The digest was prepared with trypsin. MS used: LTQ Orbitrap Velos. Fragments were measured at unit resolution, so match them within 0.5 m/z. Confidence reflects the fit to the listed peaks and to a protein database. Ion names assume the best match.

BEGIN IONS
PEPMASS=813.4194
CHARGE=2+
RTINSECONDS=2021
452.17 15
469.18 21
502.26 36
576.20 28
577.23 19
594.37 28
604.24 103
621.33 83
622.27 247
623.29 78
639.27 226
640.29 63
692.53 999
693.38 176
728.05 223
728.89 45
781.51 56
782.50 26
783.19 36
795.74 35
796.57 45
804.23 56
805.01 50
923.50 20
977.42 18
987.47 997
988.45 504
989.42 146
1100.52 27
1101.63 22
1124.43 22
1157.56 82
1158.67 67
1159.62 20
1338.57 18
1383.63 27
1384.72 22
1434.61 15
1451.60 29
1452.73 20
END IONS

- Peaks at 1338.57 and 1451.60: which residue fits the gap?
  Gap of 113.03 observed, consistent with residue mass 113.08 for leucine or isoleucine (L/I).

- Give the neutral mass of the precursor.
  1624.824 Da, found by subtracting 1.00728 from the m/z and multiplying the difference by 2.

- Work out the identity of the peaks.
  y4 at 502.26; y8 at 987.47; y9 +L at 1100.52; y10 +G at 1157.56; y12 +PE at 1383.63; y12^2+ at 692.53; y13^2+ +A at 728.05; b5 at 469.18; b7 +GL at 639.27; b10 +PQL at 977.42; b11 +M[Oxidation] at 1124.43; b13 +DV at 1338.57; b14 +L at 1451.60; b5-NH3 at 452.17; b7-H2O at 621.33; b7-NH3 at 622.27; b14-NH3 at 1434.61; b7-NH3 isotope at 623.29; b7 isotope at 640.29; y8 isotope at 988.45; y9 isotope at 1101.63; y10 isotope at 1158.67; y12 isotope at 1384.72; b14 isotope at 1452.73

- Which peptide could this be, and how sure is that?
  GNAPEGLPQLM[Oxidation]DVLR (99%)

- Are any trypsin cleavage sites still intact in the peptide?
  The peptide contains none.

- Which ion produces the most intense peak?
  The signal at m/z 692.53 corresponds to y12^2+, namely the last 12 residues (PEGLPQLMDVLR), charge 2+.

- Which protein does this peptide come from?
  CCR4-NOT transcription complex subunit 1 isoform X1 (cnot1.S, A0A8J0V6Y7), residues 1840 to 1854; the same sequence is also encoded elsewhere (other genes: 1).

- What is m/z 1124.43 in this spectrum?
  m/z: 1124.43 | Ion: b11 | Description: the first 11 residues (GNAPEGLPQLM), charge 1+